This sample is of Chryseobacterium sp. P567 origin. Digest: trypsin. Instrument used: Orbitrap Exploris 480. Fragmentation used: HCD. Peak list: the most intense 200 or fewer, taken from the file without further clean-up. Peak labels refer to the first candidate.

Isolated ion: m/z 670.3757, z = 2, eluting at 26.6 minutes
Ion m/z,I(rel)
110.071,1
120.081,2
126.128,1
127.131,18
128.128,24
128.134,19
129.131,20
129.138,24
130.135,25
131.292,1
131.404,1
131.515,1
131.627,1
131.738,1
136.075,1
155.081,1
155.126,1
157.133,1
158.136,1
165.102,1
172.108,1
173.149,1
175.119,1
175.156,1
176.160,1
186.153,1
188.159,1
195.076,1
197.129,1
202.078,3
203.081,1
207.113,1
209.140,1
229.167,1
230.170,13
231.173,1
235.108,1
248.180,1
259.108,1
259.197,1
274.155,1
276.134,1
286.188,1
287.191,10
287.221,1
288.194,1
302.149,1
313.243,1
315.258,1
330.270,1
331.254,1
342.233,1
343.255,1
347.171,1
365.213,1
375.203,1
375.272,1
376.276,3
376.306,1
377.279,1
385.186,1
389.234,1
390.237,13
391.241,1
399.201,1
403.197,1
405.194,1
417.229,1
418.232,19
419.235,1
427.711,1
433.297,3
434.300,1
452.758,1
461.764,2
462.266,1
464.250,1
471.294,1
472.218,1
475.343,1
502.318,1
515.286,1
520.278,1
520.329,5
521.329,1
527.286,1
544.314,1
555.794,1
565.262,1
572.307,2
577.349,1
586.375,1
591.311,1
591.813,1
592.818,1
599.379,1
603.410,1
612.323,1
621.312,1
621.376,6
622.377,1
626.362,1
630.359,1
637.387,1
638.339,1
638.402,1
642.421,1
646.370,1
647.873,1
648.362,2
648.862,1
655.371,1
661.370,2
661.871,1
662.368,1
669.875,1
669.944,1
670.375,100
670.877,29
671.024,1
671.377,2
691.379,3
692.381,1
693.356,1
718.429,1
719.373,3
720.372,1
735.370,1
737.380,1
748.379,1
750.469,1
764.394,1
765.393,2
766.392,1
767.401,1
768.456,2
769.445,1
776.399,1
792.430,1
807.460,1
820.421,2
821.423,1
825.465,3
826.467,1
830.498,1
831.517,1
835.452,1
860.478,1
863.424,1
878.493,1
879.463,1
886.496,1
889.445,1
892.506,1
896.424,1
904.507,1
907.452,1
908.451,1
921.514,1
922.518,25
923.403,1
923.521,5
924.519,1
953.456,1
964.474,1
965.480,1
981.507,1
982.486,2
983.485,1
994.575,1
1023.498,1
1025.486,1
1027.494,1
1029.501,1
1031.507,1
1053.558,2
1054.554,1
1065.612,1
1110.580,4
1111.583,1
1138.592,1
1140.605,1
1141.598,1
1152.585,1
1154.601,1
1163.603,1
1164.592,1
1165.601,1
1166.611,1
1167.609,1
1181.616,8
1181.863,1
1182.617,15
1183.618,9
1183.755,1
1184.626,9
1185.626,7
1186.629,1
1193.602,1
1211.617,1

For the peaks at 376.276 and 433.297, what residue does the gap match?
The spacing comes out at 57.021. That corresponds to glycine (G), residue mass 57.021.

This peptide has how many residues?
9 residues long.

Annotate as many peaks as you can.
670.375 prec²⁺
670.877 prec²⁺+i
922.518 y7
130.135 tag reporter
129.138 tag reporter
128.128 tag reporter
129.131 tag reporter
128.134 tag reporter
418.232 b2
127.131 tag reporter
390.237 a2
230.170 whole tag
287.191 b1
621.376 y4
923.521 y7+i
520.329 y3
433.297 y2
376.276 y1
825.465 y6
691.379 a5
719.373 b5
1053.558 y8
572.307 b4
671.377 prec²⁺+2i
820.421 b6
120.081 F immonium
661.370 prec-H2O²⁺
461.764 y7²⁺
419.235 b2+i
907.452 b7
259.197 a1
964.474 b8
155.081 PG internal
904.507 y7-H2O
391.241 a2+i
515.286 b3
302.149 PGF internal
622.377 y4+i
231.173 whole tag+i
826.467 y6+i
527.286 y8²⁺
792.430 a6
521.329 y3+i
661.871 prec-H2O²⁺+i
288.194 b1+i
1054.554 y8+i
720.372 b5+i
403.197 PGFT internal
889.445 b7-H2O
879.463 a7
434.300 y2+i
908.451 b7+i
692.381 a5+i
924.519 y7+2i
377.279 y1+i
462.266 y7²⁺+i
452.758 y7-H2O²⁺
821.423 b6+i
544.314 a4
965.480 b8+i
502.318 y3-H2O
126.128 tag reporter
807.460 y6-H2O
662.368 prec-H2O²⁺+2i

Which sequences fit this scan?
[+229.1629]-GMPGFTSGK[+229.1629]
Conf.: 0.99

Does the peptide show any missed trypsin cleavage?
No, none.

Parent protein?
Cyclohexane-1-carbonyl-CoA dehydrogenase (EG352_02810, A0A3G5Z578, Chryseobacterium indologenes), residues 189 to 197; the same sequence is also encoded elsewhere (other genes: 2).